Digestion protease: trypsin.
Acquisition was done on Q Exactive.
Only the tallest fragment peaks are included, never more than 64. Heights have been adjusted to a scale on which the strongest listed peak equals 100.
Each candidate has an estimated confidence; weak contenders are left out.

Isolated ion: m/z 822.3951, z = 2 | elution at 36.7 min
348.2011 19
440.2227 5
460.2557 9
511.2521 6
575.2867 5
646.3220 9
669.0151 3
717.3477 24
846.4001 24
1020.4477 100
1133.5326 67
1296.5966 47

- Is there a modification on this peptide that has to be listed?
  Yes, propionamide on C6.

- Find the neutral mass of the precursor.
  The calculation (m/z − 1.00728) × 2 returns 1642.776 Da.

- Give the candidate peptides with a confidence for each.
  - ALYYLC(pam)EAADDAVR (0.90)

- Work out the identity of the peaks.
  internal-LYY = 440.2227, y4 = 460.2557, b4 = 511.2521, y5 = 575.2867, y6 = 646.3220, y7 = 717.3477, y8 = 846.4001, y9 = 1020.4477, y10 = 1133.5326, y11 = 1296.5966